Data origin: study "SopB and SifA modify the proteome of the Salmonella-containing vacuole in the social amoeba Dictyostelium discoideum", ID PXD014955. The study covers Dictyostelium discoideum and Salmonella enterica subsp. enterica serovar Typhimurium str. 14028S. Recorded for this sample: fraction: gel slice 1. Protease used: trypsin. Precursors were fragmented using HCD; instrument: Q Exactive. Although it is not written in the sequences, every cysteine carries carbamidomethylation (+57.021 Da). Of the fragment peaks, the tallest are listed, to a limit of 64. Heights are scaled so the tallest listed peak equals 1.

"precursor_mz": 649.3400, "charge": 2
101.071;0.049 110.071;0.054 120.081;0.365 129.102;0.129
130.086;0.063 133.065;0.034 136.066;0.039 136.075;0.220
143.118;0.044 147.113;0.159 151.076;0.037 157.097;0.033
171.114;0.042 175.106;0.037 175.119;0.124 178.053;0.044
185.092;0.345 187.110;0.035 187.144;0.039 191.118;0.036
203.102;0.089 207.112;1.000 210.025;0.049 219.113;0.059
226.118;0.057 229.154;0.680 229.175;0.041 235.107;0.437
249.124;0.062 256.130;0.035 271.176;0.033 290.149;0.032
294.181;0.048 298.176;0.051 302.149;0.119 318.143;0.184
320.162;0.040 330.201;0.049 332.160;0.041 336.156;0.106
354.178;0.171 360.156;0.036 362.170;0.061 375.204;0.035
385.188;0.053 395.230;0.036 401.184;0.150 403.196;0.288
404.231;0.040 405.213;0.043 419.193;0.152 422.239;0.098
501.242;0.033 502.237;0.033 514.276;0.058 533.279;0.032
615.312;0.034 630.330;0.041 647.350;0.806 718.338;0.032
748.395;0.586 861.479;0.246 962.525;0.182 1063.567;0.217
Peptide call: SFTTLTPQQFK
Posterior probability: 99%
Elemental formula: C60H92N14O18
Calculated mass: 1296.6714 Da
Intensity explained: 67%
Protein's organism: Dictyostelium discoideum
Measured neutral mass: 1296.665 Da
Order not shown by the fragments: S1-F2, L5-T6
Fragment assignments:
imm(Q) 101.071
imm(F) 120.081
y1-H2O 129.102
y1-NH3 130.086
y1 147.113
int. TT-CO 175.106
int. TT-H2O 185.092
int. TT 203.102
a2 207.112
int. PQ 226.118
b2 235.107
int. FT 249.124
y2 294.181
b3-H2O 318.143
b3 336.156
int. PQQ 354.178
y3-H2O 404.231
y3-NH3 405.213
b4-H2O 419.193
y3 422.239
int. PQQF 501.242
y4-NH3 533.279
y5-NH3 630.330
y5 647.350
b7 748.395
y7 861.479
y8 962.525
y9 1063.567